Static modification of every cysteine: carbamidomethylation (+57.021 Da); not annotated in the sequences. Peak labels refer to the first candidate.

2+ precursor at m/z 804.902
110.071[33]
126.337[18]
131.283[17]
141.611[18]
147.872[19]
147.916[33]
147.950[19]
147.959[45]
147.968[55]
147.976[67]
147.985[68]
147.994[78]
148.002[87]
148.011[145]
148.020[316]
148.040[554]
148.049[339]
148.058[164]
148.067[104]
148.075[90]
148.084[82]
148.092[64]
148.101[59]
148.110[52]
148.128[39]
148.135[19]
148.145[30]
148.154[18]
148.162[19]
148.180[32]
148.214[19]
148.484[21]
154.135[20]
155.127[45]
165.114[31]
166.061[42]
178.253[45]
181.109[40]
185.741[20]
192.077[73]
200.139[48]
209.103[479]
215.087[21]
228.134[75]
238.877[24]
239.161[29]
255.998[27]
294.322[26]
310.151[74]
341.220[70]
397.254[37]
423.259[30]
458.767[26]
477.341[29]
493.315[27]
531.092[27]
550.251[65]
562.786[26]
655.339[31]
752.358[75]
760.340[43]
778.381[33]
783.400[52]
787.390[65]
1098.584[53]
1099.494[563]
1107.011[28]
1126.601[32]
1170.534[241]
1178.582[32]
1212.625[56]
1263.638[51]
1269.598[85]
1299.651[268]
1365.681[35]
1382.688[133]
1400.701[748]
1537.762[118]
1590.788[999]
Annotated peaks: y1 +K[Label:13C(6)15N(2)] (155.13) | y3 +LE (397.25) | y5 +EE (655.34) | y6 +Q (783.40) | y10 (1212.63) | y11 +S (1299.65) | y12 +T (1400.70) | y13 +H (1537.76) | b2 +AH (209.10) | b3 +T (310.15) | y12-H2O (1382.69) | a2 (181.11) | H immonium (110.07)
Candidates, best first:
1. AHTSSTQLQEELEK[Label:13C(6)15N(2)], probability 0.99
PTMs: a heavy SILAC label on K14
Calculated mass: 1607.7882 Da
Intensity explained: 27%
Bonds covered: 8 of 13
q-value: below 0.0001
Protein's organism: Homo sapiens
Neutral mass: 1607.789 Da

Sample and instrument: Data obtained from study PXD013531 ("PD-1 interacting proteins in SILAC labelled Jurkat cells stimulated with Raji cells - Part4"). The sample originates from Homo sapiens. Jurkat-PD-1-OST cells mixed with SILAC heavy (Lys8/Arg10) Raji cells plus SEE, lysed in n-dodecyl-β-maltoside, Strep-Tactin affinity purification, trypsin digestion; Orbitrap Fusion Lumos HCD data-dependent acquisition. Sample conditions: strain: Jurkat T cells with heavy-labelled Raji B cells; material: PD-1-OST affinity-purified complexes from cell lysate; extract: Strep-Tactin affinity purification. Protease: trypsin. These spectra were measured on Orbitrap Fusion Lumos. Fragment m/z values are singly charged equivalents where a charge could be assigned, and as recorded otherwise.